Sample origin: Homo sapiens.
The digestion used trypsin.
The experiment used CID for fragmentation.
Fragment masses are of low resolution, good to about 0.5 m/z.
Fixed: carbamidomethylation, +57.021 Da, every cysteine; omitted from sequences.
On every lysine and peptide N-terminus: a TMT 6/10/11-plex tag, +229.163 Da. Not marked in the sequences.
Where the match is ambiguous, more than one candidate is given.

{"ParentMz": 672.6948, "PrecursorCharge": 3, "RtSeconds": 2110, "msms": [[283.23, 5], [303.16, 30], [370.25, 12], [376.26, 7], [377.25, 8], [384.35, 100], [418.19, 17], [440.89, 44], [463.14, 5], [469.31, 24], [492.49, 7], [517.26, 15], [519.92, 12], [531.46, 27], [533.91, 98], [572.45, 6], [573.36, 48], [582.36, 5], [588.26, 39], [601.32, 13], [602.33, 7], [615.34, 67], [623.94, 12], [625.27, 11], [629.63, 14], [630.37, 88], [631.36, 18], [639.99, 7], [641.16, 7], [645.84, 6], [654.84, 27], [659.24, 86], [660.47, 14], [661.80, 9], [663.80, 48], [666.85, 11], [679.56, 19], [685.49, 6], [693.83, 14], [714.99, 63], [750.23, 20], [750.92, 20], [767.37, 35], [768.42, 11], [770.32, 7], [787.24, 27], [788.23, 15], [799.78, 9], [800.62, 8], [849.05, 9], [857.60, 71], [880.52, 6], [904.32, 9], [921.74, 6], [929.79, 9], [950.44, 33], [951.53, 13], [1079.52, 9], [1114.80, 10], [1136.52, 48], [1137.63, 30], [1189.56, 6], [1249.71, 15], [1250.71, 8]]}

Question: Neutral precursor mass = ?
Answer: 2015.063 Da, i.e. (m/z − 1.00728) × 3.

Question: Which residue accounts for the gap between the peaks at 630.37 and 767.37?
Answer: Gap: 137.00 | Match: histidine (H) | Residue mass: 137.06

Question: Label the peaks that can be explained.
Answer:
m/z 384.35: b5++
m/z 533.91: b8++ or y15+++
m/z 630.37: b4
m/z 659.24: y7
m/z 857.60: b14++
m/z 615.34: b9++
m/z 714.99: b11++
m/z 1136.52: y11
m/z 440.89: b6++
m/z 588.26: y6
m/z 767.37: b5
m/z 950.44: y9
m/z 1137.63: y11 M+1
m/z 303.16: y3
m/z 531.46: y10-H2O++ or b3
m/z 787.24: y8
m/z 469.31: b7++
m/z 750.23: b12++
m/z 679.56: b10++
m/z 631.36: b4 M+1
m/z 418.19: y4 or b2
m/z 517.26: y5
m/z 788.23: y8 M+1
m/z 1249.71: y12
m/z 693.83: y13++
m/z 951.53: y9 M+1
m/z 768.42: b5 M+1
m/z 625.27: y12++
m/z 666.85: precursor-H2O+++
m/z 1079.52: y10
m/z 799.78: y15++ or b13++
m/z 1250.71: y12 M+1
m/z 770.32: y8-NH3
m/z 880.52: b6
m/z 921.74: b16++
m/z 463.14: y13+++

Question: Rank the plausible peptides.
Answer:
#1 STLVHLGEYQAAVDGAR - confident

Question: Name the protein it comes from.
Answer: Clathrin heavy chain 1 (CLTC, Q00610), residues 1229 to 1245.

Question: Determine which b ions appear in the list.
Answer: b4, b5, b6, b7, b9, b10, b11, b12, b14 and b16.